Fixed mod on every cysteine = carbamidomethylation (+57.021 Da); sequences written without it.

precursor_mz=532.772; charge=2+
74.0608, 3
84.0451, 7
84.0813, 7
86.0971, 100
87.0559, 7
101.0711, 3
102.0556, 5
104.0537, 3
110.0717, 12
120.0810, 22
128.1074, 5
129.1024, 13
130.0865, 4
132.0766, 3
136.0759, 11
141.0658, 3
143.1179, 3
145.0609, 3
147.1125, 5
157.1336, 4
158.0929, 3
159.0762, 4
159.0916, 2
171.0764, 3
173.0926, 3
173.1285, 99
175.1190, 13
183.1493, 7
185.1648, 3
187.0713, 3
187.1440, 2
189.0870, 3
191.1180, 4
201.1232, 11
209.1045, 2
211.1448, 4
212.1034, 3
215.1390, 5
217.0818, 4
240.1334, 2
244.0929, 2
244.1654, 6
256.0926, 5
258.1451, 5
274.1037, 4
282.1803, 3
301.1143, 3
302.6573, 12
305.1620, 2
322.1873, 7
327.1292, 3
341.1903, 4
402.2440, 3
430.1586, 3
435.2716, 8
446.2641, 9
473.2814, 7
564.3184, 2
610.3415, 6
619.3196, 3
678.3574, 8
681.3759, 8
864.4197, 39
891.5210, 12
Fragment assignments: 175.12 is y1 +R, 322.19 is y2 +F, 435.27 is y3 +L, 564.32 is y4 +E, 678.36 is y5 +N, 864.42 is y7 +GE, 201.12 is b2 +SI, 258.15 is b3 +G, 158.09 is y1-17, 305.16 is y2-17, 240.13 is b3-18, 173.13 is a2, 159.08 is GE-28 internal, 187.07 is GE internal, 244.09 is EN internal, 301.11 is GEN internal, 430.16 is GENE internal, 84.05 is immonium E-18, 86.10 is immonium L/I, 87.06 is immonium N, 102.06 is immonium E, 120.08 is immonium F
Sequence: SIGENELFR
Confidence in the match: 99%
Mods: none
Bonds covered: 7 of 8
From protein: KH domain containing RNA binding signal (EmuJ_000507000, A0A068XZB5)
Taxon: Echinococcus multilocularis
Precursor neutral mass: 1063.529 Da
Order not fixed by the main ion series: S1-I2
Probably mixed in: SGITDGTAPIAHALNR (3+), giving 145.06 is b2, 402.24 is y3, 473.28 is y4, 610.34 is y5, 681.38 is y6, 891.52 is y8

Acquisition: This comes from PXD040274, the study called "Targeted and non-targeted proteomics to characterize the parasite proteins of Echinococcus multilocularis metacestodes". Sampled organism(s): Echinococcus multilocularis. The sample: material: metacestode vesicle tissue; method: nanoLC C18, Q Exactive, data-dependent label-free. The digesting enzyme was trypsin. Tandem mass spectra were obtained by HCD.